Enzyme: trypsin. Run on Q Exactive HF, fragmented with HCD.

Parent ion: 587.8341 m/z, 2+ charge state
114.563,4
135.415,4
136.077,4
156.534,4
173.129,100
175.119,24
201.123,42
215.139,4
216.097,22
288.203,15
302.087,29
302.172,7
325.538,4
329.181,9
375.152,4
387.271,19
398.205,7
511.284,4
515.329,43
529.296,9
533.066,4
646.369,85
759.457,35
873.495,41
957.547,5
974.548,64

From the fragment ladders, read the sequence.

Taking the precursor at m/z 587.8341 with its charge of 2+, we get a neutral mass of 1173.654 Da.

From the C-terminus, the y series, with water plus one proton (19.018) as its origin:
y1 175.119: +156.101 = R
y2 288.203: +113.084 = L/I
y3 387.271: +99.068 = V
y4 515.329: +128.058 = Q
y5 646.369: +131.040 = M
y6 759.457: +113.088 = L/I
y7 873.495: +114.038 = N
y8 974.548: +101.053 = T
Delta (MH+ - last y): 200.11 = possibly L/I + S, or T + V

Start at 1.007 (a proton) and follow the b series from the N-terminus:
b2 201.123: +200.116 = possibly L/I + S, or T + V
b3 302.172: +101.049 = T
b5 529.296: +227.124 = possibly A + R, or L/I + N, or Q + V

These steps get as far as [200.116 Da]TNLMQVLR, leaving the gaps open. Each L may be isoleucine.

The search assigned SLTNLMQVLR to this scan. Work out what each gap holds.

200.116 = SL (calculated 200.116)
The whole peptide comes to 1173.654 Da, against 1173.654 measured.

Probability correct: 99%
Interpreted peaks: 175.119 = y1, 288.203 = y2, 387.271 = y3, 515.329 = y4, 646.369 = y5, 759.457 = y6, 873.495 = y7, 974.548 = y8, 201.123 = b2, 302.172 = b3, 529.296 = b5, 398.205 = b4-18, 511.284 = b5-18, 173.129 = a2, 215.139 = internal-LT, 216.097 = internal-TN, 329.181 = internal-LTN